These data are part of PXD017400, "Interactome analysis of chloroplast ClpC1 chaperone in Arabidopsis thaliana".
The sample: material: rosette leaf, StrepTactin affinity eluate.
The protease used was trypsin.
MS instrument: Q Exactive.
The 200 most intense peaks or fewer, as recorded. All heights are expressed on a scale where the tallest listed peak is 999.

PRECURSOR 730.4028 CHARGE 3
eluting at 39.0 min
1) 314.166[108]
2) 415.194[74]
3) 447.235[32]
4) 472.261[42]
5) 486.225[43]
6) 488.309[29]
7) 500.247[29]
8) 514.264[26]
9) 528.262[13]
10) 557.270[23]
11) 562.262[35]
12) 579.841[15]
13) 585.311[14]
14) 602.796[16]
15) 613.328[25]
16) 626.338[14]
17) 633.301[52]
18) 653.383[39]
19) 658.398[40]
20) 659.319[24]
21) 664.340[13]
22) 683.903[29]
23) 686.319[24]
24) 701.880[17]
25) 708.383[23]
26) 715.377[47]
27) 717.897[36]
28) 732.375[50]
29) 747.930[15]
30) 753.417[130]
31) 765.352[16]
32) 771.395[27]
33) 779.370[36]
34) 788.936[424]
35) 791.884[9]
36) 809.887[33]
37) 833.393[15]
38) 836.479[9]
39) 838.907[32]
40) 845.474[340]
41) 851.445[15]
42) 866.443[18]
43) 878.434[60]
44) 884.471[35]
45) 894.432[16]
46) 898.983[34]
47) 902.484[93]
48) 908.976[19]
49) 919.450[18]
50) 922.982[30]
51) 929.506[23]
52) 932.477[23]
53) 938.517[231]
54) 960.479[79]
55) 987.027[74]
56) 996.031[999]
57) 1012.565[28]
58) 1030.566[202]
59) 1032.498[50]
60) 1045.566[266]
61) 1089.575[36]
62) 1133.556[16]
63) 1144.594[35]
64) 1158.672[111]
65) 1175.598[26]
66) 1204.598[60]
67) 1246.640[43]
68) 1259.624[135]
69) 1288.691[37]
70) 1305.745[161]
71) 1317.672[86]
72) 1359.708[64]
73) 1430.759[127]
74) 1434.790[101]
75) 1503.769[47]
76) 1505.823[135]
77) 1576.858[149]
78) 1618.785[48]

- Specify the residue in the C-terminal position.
  K, lysine.

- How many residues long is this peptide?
  Its length is 19 residues.

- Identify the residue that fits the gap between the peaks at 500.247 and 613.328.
  The gap comes to 113.081. The residue that fits is leucine or isoleucine (L/I), residue mass 113.084.

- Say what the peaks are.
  [(314.166, "b3"), (488.309, "y4"), (500.247, "b4"), (514.264, "int(VDWL)"), (579.841, "y10 2+"), (613.328, "b5"), (653.383, "y11 2+"), (701.880, "b12 2+"), (717.897, "y12 2+"), (753.417, "y13 2+"), (788.936, "y14 2+"), (836.479, "y15-H2O 2+"), (845.474, "y15 2+"), (851.445, "b15 2+"), (866.443, "b8-H2O"), (884.471, "y8-H2O"), (902.484, "y8"), (929.506, "y16-H2O 2+"), (938.517, "y16 2+"), (987.027, "y17-H2O 2+"), (996.031, "y17 2+"), (1012.565, "y9-H2O"), (1030.566, "y9"), (1045.566, "y18 2+"), (1158.672, "y10"), (1305.745, "y11"), (1434.790, "y12"), (1505.823, "y13"), (1576.858, "y14")]

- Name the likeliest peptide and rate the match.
  VVDWLAAEFKKDEGIDLLK (very high)

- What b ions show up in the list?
  b3, b4, b5, b12 and b15.

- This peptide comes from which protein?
  Heat shock 70 kDa protein 6, chloroplastic (HSP70-6, Q9STW6), residues 307 to 325; it is shared, with other genes numbering 1.